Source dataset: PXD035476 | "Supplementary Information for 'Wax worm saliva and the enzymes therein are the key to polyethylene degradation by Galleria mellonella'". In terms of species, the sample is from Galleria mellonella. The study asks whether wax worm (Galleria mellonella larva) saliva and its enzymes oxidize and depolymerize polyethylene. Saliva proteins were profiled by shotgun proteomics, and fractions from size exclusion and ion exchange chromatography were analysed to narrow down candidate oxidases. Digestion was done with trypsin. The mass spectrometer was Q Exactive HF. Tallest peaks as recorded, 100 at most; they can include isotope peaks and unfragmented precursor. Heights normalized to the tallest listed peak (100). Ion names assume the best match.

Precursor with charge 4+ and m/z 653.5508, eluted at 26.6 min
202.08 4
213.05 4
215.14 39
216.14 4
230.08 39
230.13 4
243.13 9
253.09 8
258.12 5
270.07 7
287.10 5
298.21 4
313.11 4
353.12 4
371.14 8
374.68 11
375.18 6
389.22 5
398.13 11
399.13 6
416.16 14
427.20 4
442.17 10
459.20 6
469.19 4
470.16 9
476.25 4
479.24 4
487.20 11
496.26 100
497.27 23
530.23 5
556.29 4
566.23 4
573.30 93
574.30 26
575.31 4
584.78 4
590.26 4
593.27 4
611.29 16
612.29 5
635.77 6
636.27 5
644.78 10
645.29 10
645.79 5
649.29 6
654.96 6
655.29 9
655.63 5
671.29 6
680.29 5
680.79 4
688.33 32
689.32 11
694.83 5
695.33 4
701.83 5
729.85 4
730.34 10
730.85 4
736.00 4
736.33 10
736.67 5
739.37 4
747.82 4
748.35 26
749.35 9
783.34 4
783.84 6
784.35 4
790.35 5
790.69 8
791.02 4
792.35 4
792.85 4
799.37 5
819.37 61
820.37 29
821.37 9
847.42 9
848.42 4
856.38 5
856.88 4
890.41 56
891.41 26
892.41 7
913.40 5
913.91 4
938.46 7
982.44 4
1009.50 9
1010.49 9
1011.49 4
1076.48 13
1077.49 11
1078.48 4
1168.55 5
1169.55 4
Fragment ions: 496.26 -> y4, 611.29 -> y5, 748.35 -> y6, 374.68 -> y6^2, 847.42 -> y7, 1010.49 -> y8, 1168.55 -> y10, 584.78 -> y10^2, 701.83 -> y12^2, 856.38 -> y15^2, 913.40 -> y16^2, 736.00 -> y20^3, 790.35 -> y21^3, 243.13 -> b2, 479.24 -> y4-NH3, 730.34 -> y6-H2O, 792.35 -> b15-H2O^2, 215.14 -> a2, 649.29 -> p-NH3^4, 287.10 -> int NN[Deamidated]G, 459.20 -> int HSFS, 216.14 -> a2 13C, 375.18 -> y6^2 13C, 497.27 -> y4 13C, 612.29 -> y5 13C, 736.33 -> y20^3 13C, 736.67 -> y20^3 13C2, 749.35 -> y6 13C, 790.69 -> y21^3 13C, 791.02 -> y21^3 13C2, 792.85 -> b15-H2O^2 13C, 848.42 -> y7 13C, 856.88 -> y15^2 13C, 913.91 -> y16^2 13C, 1011.49 -> y8 13C, 1169.55 -> y10 13C
Shortlist:
- ELYGSVHNN[Deamidated]GHSFSAYVHDPSHR - strong
- ELYGSVHN[Deamidated]NGHSFSAYVHDPSHR - very weak
The peaks do not settle the modification site.
Modified residues: deamidation on N9 | Molecular formula: C114H159N35O37 | Intensity explained: 35% | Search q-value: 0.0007 | Order not fixed by the main ion series: E1-L2, G4-H7, N9-H11, S12-F13, S14-A15, P20-R23